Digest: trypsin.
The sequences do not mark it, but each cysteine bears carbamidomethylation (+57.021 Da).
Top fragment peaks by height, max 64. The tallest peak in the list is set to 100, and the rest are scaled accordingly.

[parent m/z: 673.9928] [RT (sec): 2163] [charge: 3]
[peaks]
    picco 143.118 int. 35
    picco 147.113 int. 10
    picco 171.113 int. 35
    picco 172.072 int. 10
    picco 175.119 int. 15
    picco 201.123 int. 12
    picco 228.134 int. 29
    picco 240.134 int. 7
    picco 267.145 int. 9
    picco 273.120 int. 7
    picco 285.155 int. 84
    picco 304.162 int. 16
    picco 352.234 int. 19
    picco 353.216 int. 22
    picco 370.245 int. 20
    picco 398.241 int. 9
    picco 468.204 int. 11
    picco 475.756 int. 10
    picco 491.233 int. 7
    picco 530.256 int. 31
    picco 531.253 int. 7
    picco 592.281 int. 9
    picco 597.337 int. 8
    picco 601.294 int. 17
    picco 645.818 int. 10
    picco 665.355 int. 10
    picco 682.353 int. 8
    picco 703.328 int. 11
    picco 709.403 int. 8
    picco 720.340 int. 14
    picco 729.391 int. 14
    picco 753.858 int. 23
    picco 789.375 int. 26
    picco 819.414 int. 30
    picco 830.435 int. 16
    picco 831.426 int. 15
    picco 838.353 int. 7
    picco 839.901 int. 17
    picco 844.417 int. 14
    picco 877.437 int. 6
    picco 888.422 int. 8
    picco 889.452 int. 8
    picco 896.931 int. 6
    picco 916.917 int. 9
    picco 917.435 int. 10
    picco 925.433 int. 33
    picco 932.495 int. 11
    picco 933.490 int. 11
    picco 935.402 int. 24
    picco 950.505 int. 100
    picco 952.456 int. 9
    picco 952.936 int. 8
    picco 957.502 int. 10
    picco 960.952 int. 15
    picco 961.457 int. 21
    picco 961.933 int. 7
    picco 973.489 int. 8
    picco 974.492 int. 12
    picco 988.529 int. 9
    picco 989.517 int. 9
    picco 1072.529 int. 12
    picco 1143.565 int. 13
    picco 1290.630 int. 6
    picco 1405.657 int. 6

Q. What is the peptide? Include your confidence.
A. VAGNTATDFAN(deam)IDKAPEER
Posterior probability: 99%
Not ruled out: nothing close

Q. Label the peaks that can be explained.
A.
175.119 → y1+
304.162 → y2+
530.256 → y4+
601.294 → y5+
729.391 → y6+
844.417 → y7+
957.502 → y8+
1072.529 → y9+
1143.565 → y10+
1290.630 → y11+
645.818 → y11++
1405.657 → y12+
703.328 → y12++
753.858 → y13++
789.375 → y14++
839.901 → y15++
925.433 → y17++
960.952 → y18++
171.113 → b2+
228.134 → b3+
916.917 → y17-NH3++
143.118 → a2+
172.072 → int GN
273.120 → int GNT
961.457 → y18++ iso1

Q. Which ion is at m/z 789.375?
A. The peak at m/z 789.375 is y14++: the last 14 residues (ATDFANIDKAPEER), charge 2+.

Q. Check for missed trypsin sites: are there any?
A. 1, after K14.